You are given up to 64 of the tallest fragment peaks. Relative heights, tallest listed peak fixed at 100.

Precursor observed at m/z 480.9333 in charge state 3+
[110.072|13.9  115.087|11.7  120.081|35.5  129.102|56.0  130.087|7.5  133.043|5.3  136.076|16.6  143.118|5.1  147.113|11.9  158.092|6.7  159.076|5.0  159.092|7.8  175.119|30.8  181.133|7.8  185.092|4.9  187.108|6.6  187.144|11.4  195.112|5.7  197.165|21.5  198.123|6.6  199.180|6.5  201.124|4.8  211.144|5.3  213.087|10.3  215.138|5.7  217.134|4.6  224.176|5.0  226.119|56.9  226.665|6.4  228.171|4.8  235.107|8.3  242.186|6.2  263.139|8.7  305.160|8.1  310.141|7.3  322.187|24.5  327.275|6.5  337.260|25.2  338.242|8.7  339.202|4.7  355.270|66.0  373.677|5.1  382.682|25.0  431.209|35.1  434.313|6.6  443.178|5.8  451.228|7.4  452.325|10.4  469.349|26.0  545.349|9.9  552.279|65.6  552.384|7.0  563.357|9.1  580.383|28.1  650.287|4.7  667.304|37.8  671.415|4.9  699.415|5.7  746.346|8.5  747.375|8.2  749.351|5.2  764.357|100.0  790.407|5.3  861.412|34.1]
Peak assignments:
175.119 → y1 +R
322.187 → y2 +F
451.228 → y3 +E
226.119 → y3++
552.279 → y4 +T
667.304 → y5 +D
764.357 → y6 +P
382.682 → y6++
861.412 → y7 +P
431.209 → y7++
242.186 → b2 +KL
355.270 → b3 +L
452.325 → b4 +P
226.665 → b4++
580.383 → b5 +Q
158.092 → y1-NH3
305.160 → y2-NH3
746.346 → y6-H2O
373.677 → y6-H2O++
224.176 → b2-H2O
337.260 → b3-H2O
338.242 → b3-NH3
434.313 → b4-H2O
563.357 → b5-NH3
327.275 → a3
552.384 → a5
185.092 → int(PD-CO)
195.112 → int(PP)
211.144 → int(LP)
213.087 → int(PD)
310.141 → int(PPD)
339.202 → int(LPQ)
443.178 → int(PDTE)
120.081 → imm(F)
Candidate: KLLPQPPDTEFR - 99%
Monoisotopic mass: 1439.7773 Da; Mass error: +0.6 ppm; Backbone bonds with an ion: 10 of 11; Precursor neutral mass: 1439.778 Da; Residues whose order the peaks leave open: K1-L2

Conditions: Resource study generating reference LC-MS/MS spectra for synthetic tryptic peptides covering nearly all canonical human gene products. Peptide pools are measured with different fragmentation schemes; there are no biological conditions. Sample conditions: run type: standard. Fragmentation used: HCD. The sample consists of synthetic peptides.